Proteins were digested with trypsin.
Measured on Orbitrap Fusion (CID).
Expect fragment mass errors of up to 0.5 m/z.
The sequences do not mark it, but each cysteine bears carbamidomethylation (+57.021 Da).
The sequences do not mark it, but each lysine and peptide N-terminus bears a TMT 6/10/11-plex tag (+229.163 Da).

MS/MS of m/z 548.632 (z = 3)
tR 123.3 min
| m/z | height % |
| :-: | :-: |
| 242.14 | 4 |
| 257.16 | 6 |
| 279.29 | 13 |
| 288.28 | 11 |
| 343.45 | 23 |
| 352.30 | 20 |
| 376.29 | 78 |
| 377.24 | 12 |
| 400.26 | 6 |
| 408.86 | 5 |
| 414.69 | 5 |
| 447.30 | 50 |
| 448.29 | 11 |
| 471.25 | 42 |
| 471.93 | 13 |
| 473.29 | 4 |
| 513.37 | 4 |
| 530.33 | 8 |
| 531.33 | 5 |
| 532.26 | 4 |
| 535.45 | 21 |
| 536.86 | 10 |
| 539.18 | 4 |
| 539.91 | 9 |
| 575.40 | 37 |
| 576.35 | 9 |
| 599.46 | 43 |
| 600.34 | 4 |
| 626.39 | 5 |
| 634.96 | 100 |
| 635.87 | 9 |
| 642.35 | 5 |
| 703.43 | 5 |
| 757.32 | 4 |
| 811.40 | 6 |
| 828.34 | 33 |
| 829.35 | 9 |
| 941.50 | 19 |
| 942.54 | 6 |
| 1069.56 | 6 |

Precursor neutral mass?
Neutral mass: 1642.874 Da; formula: (m/z − 1.00728) × 3.

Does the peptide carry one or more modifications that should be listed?
Modifications to report: none.

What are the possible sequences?
- DSSGDHIQQAK, probability 98%

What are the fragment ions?
376.29 -> y1, 447.30 -> y2, 575.40 -> y3, 288.28 -> y3²⁺, 703.43 -> y4, 352.30 -> y4²⁺, 408.86 -> y5²⁺, 828.34 -> b6, 414.69 -> b6²⁺, 941.50 -> b7, 471.25 -> b7²⁺, 1069.56 -> b8, 535.45 -> b8²⁺, 599.46 -> b9²⁺, 634.96 -> b10²⁺, 377.24 -> y1 isotope, 448.29 -> y2 isotope, 829.35 -> b6 isotope, 942.54 -> b7 isotope